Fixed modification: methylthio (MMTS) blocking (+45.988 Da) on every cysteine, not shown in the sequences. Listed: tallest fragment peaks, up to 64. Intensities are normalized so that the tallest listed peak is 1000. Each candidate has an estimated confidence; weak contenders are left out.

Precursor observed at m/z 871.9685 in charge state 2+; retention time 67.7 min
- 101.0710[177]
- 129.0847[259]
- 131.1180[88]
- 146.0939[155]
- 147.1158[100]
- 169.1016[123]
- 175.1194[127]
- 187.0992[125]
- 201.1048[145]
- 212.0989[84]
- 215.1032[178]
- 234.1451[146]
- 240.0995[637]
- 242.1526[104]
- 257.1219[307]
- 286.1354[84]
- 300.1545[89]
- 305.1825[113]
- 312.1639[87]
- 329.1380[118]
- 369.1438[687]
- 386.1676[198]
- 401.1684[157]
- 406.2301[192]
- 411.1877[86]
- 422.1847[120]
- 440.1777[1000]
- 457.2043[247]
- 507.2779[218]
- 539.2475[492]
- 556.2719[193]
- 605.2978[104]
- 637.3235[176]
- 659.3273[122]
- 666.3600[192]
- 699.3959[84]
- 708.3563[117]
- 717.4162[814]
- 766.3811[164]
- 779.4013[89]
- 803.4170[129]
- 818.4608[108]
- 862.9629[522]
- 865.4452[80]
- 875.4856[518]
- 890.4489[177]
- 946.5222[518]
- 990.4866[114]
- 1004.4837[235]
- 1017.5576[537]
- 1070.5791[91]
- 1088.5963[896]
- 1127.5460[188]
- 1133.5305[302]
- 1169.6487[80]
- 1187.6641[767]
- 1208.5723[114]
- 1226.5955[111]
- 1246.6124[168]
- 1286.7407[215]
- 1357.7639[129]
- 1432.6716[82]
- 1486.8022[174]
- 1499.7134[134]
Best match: QQEAVVAAAGTPLTTASK
Posterior probability: 0.99
Mods: none; Formula: C74H127N21O27; Calculated mass: 1741.9210 Da; Mass error: +0.8 ppm; Explained intensity: 67%; Backbone bonds with an ion: 14 of 17; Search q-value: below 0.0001; Observed mass: 1741.922 Da
Ions assigned:
- 234.15: y2
- 305.18: y3
- 406.23: y4
- 507.28: y5
- 717.42: y7
- 818.46: y8
- 875.49: y9
- 946.52: y10
- 1017.56: y11
- 1088.60: y12
- 1187.66: y13
- 1286.74: y14
- 1357.76: y15
- 1486.80: y16
- 257.12: b2
- 386.17: b3
- 457.20: b4
- 556.27: b5
- 1070.58: y12-18
- 1169.65: y13-18
- 240.10: b2-17
- 369.14: b3-17
- 440.18: b4-17
- 539.25: b5-17
- 779.40: b8-18
- 101.07: a1
- 862.96: precursor-18^2
- 300.15: int. EAV

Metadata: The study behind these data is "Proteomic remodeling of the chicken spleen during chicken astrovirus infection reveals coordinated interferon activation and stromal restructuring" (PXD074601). Sample source (organism): Gallus gallus. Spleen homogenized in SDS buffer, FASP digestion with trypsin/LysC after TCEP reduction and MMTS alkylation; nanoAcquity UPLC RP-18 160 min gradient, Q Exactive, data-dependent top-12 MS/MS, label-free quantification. Experimental condition: strain: specific-pathogen-free White Leghorn; material: spleen; time: 4 days post-infection. The sample was digested using trypsin. The spectra were recorded on Q Exactive.